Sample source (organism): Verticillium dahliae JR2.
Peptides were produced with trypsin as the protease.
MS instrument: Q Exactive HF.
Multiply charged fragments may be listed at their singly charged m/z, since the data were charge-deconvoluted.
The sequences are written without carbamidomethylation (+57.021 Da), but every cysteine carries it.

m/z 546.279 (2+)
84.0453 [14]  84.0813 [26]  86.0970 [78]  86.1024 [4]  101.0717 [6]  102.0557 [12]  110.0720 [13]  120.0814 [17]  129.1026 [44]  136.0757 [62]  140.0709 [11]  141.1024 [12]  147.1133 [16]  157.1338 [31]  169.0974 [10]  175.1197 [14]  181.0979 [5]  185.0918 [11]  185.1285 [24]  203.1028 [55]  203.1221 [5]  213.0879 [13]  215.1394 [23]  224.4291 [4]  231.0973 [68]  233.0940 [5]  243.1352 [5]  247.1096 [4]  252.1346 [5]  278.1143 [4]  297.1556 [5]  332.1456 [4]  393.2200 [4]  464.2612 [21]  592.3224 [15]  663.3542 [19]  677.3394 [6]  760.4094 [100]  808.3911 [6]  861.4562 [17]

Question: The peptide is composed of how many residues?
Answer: A total of 10 residues.

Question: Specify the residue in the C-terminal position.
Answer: Residue: arginine (R).

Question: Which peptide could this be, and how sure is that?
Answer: TETPAQAFAR
Match probability: 99%

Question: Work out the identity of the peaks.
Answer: imm. E-H2O at 84.0453; imm. Q at 101.0717; imm. E at 102.0557; imm. F at 120.0814; PA-CO internal at 141.1024; PA internal at 169.0974; y1 at 175.1197; a2 at 203.1028; b2-H2O at 213.0879; b2 at 231.0973; PAQ internal at 297.1556; b3 at 332.1456; y3 at 393.2200; y4 at 464.2612; y5 at 592.3224; y6 at 663.3542; y7 at 760.4094; y8 at 861.4562